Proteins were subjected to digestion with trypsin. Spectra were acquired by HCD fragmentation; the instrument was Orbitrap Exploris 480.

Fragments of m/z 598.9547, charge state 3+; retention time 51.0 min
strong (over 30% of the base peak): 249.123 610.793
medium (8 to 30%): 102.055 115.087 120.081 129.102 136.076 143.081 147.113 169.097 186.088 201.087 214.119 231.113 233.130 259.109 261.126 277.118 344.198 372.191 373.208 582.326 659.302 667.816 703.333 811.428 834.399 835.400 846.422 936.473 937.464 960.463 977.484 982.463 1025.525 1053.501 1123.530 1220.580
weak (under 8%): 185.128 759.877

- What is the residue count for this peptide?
  Peptide length = 15 residues.

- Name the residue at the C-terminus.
  Lysine, K.

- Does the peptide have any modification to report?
  Nope.

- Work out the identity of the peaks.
  102.06 a1
120.08 imm(F)
129.10 y1-H2O
136.08 imm(Y)
147.11 y1
185.13 IA internal
186.09 AN internal
233.13 PY-CO internal
249.12 a2
259.11 b2-H2O
261.13 PY internal
277.12 b2
372.19 b3-H2O
373.21 y3
610.79 y10++
659.30 y11-NH3++
667.82 y11++
703.33 y12++
759.88 y13++
835.40 b7
846.42 y7
960.46 y8
1123.53 y9
1220.58 y10

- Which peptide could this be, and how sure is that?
  EFIANPYNDETKPEK
Chance of being right: 99%
Also possible: none

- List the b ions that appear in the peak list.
  b2 and b7.

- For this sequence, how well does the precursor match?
  That is an error of -2.7 ppm, since the calculated m/z is 598.9563.